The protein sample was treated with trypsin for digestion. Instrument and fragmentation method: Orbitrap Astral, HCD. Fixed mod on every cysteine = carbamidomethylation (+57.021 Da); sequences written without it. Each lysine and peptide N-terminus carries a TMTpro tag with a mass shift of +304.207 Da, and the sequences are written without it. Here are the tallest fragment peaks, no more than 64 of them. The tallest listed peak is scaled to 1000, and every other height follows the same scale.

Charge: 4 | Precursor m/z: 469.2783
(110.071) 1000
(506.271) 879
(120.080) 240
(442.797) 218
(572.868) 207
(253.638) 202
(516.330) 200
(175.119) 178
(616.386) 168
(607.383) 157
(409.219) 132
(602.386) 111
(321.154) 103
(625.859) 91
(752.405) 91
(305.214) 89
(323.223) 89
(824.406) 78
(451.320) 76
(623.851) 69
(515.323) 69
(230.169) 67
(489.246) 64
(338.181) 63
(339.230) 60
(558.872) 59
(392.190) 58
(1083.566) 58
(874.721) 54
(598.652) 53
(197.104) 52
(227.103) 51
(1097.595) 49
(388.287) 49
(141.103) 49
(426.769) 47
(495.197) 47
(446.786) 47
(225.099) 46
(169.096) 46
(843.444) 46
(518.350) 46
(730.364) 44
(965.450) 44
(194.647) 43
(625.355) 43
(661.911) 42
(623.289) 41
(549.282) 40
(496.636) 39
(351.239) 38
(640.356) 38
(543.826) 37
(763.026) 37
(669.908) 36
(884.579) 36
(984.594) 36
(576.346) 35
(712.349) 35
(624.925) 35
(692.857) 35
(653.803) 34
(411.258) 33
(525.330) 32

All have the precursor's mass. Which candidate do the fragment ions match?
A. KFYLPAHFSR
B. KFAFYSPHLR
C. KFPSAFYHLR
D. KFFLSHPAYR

D; KFFLSHPAYR. Per candidate, the matched b and y ions number 4 for A, 3 for B, 3 for C and 12 for D.

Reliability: 99%
Fragment annotation:
| m/z | ion |
|---|---|
| 110.071 | immonium H |
| 120.080 | immonium F |
| 141.103 | internal PA-CO |
| 169.096 | internal PA |
| 175.119 | y1 |
| 197.104 | internal SH-CO |
| 225.099 | internal SH |
| 253.638 | y4++ |
| 305.214 | intact tag |
| 321.154 | y2-NH3 |
| 338.181 | y2 |
| 392.190 | y3-NH3 |
| 409.219 | y3 |
| 442.797 | b2++ |
| 489.246 | y4-NH3 |
| 506.271 | y4 |
| 516.330 | b3++ |
| 572.868 | b4++ |
| 607.383 | b5-H2O++ |
| 616.386 | b5++ |
| 712.349 | y6-H2O |
| 730.364 | y6 |
| 843.444 | y7 |
| 884.579 | b2 |